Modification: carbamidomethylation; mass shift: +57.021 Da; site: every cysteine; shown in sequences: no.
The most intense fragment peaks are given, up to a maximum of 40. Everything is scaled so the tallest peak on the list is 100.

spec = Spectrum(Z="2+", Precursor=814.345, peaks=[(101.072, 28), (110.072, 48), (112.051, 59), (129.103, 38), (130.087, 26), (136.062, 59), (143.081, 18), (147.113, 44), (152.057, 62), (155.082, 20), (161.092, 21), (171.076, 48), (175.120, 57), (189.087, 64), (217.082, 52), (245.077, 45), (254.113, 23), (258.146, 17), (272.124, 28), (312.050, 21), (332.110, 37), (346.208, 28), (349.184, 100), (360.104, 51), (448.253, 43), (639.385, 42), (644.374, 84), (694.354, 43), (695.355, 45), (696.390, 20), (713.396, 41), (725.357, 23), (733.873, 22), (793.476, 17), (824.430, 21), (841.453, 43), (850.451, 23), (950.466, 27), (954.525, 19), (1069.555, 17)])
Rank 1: SEDEDLQS[Phospho]PVVSSR
Confidence: confident
Elemental formula: C62H103N18O31P
Explained intensity: 39%
Bonds covered: 6 of 13
Protein match: SH3 domain-containing protein (NCU03113, Q7SFY1)
Position in protein: 164-177
Precursor neutral mass: 1626.675 Da
Annotated peaks:
  101.072 imm. Q
  175.120 y(1)
  189.087 a(2)
  217.082 b(2)
  332.110 b(3)
  349.184 y(3)
  360.104 int. DED
  448.253 y(4)
  644.374 y(6)
  713.396 y(7)-H3PO4
  841.453 y(8)-H3PO4

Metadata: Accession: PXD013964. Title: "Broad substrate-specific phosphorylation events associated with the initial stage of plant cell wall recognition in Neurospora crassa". Sampled organism(s): Neurospora crassa. Recorded for this sample: strain: FGSC 2489; genotype: wild type; medium: Vogel's salts, pre-grown on 2% sucrose; treatment: D-xylose; dose: 2 mM; time: 2 minute; extract: IMAC phosphopeptide enrichment. Digestion enzyme: trypsin. Measurements were performed with Q Exactive as the instrument.